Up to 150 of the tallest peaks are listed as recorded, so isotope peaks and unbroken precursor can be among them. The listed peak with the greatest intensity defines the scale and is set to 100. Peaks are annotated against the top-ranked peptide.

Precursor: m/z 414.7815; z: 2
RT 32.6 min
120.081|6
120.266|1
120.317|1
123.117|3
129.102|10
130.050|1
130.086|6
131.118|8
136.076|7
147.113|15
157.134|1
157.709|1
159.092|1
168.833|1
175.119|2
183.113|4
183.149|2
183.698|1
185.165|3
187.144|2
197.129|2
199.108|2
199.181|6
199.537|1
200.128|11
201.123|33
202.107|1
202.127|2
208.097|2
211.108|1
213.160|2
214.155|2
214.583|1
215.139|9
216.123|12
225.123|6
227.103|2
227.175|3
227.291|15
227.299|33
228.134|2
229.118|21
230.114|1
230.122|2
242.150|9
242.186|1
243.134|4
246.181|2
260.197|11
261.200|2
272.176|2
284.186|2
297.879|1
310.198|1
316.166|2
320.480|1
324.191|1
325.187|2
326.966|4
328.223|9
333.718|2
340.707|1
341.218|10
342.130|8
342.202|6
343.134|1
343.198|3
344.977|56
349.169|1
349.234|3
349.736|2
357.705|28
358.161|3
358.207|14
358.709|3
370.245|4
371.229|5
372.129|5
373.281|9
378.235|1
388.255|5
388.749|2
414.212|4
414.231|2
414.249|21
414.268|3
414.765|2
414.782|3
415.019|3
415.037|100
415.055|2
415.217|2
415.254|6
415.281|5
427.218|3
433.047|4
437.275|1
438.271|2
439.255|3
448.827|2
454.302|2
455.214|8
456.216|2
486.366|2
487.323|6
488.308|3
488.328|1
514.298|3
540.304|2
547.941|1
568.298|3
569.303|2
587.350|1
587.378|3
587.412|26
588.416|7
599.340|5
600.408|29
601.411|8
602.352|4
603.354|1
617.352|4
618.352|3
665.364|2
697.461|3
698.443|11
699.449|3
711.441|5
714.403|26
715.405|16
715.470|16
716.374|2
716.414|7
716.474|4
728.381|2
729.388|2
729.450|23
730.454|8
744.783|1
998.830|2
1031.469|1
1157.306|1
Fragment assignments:
- 147.113: y1 +K
- 260.197: y2 +L
- 373.281: y3 +I
- 486.366: y4 +I
- 587.412: y5 +T
- 715.470: y6 +Q
- 242.150: b2 +IQ
- 343.198: b3 +T
- 129.102: y1-H2O
- 130.086: y1-NH3
- 242.186: y2-H2O
- 697.461: y6-H2O
- 698.443: y6-NH3
- 349.234: y6-H2O²⁺
- 225.123: b2-NH3
- 325.187: b3-H2O
- 438.271: b4-H2O
- 439.255: b4-NH3
- 214.155: a2
- 414.782: precursor²⁺
- 261.200: y2 isotope
- 349.736: y6-H2O²⁺ isotope
- 588.416: y5 isotope
- 699.449: y6-NH3 isotope
- 716.474: y6 isotope
Top hit: IQTIILK
Confidence: 0.99
Modifications: none; Molecular formula: C39H73N9O10; Calculated mass: 827.5480 Da; Intensity explained: 18%; Bonds covered: 6 of 6; From protein: Tumor necrosis factor receptor superfamily member 6 (FAS, P25445); Organism: Homo sapiens; Order taken from the database: none

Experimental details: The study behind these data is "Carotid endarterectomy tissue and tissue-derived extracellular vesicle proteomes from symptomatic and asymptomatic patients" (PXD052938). The sample originates from Homo sapiens. Enzymatic digestion was performed using trypsin. Mass spectrometer: Orbitrap Exploris 480. Fragmentation method: HCD.